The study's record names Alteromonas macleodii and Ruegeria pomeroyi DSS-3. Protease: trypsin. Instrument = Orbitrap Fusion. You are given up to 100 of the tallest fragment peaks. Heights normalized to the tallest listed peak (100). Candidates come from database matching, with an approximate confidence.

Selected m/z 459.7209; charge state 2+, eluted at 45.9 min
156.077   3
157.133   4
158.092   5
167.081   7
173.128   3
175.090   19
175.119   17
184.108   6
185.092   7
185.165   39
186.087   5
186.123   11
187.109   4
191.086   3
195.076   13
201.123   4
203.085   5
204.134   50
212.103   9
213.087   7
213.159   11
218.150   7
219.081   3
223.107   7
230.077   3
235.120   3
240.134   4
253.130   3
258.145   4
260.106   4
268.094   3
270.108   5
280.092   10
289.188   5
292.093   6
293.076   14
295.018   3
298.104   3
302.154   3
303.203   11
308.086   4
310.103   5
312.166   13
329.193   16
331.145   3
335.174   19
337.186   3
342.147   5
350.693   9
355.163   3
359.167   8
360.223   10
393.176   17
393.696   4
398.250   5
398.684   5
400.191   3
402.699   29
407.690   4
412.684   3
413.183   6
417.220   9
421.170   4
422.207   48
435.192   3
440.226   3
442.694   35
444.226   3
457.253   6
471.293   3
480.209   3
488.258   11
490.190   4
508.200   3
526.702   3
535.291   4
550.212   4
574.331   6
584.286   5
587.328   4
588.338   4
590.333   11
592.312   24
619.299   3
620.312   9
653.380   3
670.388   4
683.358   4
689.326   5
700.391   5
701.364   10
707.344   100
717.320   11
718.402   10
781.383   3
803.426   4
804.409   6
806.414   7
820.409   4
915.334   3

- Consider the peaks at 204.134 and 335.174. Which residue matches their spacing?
  The interval measures 131.040 and matches methionine (M), residue mass 131.040.

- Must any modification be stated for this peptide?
  No.

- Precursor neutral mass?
  917.427 Da, calculated as (m/z − 1.00728) × 2.

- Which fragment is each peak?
  204.13 y2 +GK
335.17 y3 +M
422.21 y4 +S
535.29 y5 +L
592.31 y6 +G
707.34 y7 +D
402.70 y8^2+ +P
212.10 b2 +NP
186.12 y2-H2O
187.11 y2-NH3
689.33 y7-H2O
393.70 y8-H2O^2+
195.08 b2-NH3
310.10 b3-NH3
480.21 b5-NH3
184.11 a2
240.13 internal-GLS-H2O
258.15 internal-GLS
270.11 internal-PDG

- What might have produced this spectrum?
  NPDGLSMGK
Confidence: 99%